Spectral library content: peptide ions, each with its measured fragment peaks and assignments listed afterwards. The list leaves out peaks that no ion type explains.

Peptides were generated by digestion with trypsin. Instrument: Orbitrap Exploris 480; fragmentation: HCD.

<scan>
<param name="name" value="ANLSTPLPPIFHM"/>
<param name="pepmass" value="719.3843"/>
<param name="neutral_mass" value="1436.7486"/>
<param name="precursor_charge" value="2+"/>
<m_z>120.081 169.061 183.150 186.088 201.124 211.144 228.134 271.178 287.117 299.172 308.197 358.214 368.194 369.180 371.191 386.204 434.191 455.269 469.239 476.261 487.251 517.781 518.336 592.325 644.327 665.403 741.376 854.464 951.512 1052.559 1139.594</m_z>
<height>2 5 3 41 2 2 2 3 5 17 3 3 6 2 6 4 6 5 9 3 3 3 2 5 6 4 100 5 46 12 14</height>
<assignment>"Imm-F" "b2-NH3" "int PL-CO" "b2" "int LS" "int PL" "int NL" "a3" "y2" "b3" "int PLP" "int PIF" "b4-H2O" "b4-NH3" "y6(2+)" "b4" "y3" "int PPIF" "b5-H2O" "y8(2+)" "b5" "y9-H2O(2+)" "int PLPPI" "int PPIFH" "y5" "int PLPPIF" "y6" "y7" "y8" "y9" "y10"</assignment>
</scan>
ID confidence: near certain

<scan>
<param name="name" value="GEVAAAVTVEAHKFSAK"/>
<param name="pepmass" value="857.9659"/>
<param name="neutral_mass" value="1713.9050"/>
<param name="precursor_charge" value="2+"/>
<m_z>120.082 129.102 143.119 159.078 171.114 187.073 201.124 214.119 242.150 258.147 286.141 305.184 357.179 428.215 452.255 471.260 481.246 499.253 559.310 580.346 598.322 608.842 644.360 679.884 681.361 699.381 715.401 717.405 764.935 788.445 848.956 899.477 917.489 1016.558 1099.587 1100.574 1117.606 1198.663 1216.676 1263.670 1287.713 1358.755 1429.773</m_z>
<height>8 17 8 6 9 22 5 8 5 6 50 8 28 31 13 13 5 45 6 14 17 8 17 18 8 8 22 20 16 15 13 6 35 28 7 5 100 5 61 5 55 28 18</height>
<assignment>"Imm-F" "y1-H2O" "int VA-CO" "a2" "int VA" "b2" "y2-NH3" "int AAA" "int VAA" "a3" "b3" "y3" "b4" "b5" "y4" "a6" "b6-H2O" "b6" "y10(2+)" "y5" "b7" "y11(2+)" "y12(2+)" "y13(2+)" "b8-H2O" "b8" "y14(2+)" "y6" "y15(2+)" "y7" "precursor-H2O(2+)" "y8-H2O" "y8" "y9" "y10-H2O" "y10-NH3" "y10" "y11-H2O" "y11" "b13" "y12" "y13" "y14"</assignment>
</scan>
ID confidence: near certain